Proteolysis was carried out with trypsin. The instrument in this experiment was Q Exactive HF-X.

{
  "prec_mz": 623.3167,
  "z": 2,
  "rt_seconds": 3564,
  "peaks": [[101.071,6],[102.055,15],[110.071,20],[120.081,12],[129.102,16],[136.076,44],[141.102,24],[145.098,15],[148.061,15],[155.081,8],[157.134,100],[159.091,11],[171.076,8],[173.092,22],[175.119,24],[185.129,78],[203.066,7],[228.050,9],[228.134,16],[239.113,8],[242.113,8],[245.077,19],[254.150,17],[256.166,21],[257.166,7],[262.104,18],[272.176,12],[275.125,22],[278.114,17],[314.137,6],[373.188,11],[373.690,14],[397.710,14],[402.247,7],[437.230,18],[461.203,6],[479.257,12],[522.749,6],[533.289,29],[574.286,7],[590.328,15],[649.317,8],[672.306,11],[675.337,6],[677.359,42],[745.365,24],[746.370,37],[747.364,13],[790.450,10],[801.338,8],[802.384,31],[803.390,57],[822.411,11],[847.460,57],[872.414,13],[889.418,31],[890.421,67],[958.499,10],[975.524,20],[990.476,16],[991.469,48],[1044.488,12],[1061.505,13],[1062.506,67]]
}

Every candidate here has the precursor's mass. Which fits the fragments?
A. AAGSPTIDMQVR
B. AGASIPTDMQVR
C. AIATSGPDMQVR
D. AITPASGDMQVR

AIATSGPDMQVR, labeled C.

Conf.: very strong, 99%
Peak assignments:
mz,ion
101.071,imm(Q)
157.134,a2
175.119,y1
185.129,b2
242.113,int SGP
256.166,b3
373.188,y6 2+
402.247,y3
522.749,y10-NH3 2+
533.289,y4
745.365,y6
802.384,y7
889.418,y8
990.476,y9
1044.488,y10-NH3
1061.505,y10